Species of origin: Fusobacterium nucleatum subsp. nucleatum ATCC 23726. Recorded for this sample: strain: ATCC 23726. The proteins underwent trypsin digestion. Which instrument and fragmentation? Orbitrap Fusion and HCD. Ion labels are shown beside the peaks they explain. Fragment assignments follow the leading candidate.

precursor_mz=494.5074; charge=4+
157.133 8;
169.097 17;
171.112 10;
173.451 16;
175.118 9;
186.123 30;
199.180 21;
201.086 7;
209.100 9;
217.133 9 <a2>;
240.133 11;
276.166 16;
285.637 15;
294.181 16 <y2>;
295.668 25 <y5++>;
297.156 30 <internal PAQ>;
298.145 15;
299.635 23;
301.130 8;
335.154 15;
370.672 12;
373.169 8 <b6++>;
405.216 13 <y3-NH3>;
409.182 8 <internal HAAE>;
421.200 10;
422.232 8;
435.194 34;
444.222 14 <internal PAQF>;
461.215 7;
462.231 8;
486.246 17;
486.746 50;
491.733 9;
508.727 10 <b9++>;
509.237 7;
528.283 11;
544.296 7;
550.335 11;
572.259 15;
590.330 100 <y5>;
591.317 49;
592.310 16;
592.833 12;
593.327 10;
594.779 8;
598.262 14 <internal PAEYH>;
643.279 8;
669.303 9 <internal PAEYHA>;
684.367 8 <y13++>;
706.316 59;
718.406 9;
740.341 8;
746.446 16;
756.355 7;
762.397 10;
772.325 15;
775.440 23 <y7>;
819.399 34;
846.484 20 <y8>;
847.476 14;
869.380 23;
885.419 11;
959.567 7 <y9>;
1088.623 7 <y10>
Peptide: FPAEYHAAELAGKPAQFK - 99%
Elemental formula: C93H135N23O25 | Share of listed intensity explained: 30% | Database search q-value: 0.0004 | Source protein: Trigger factor (tig, Q8R5Z2) | Protein positions: 218-235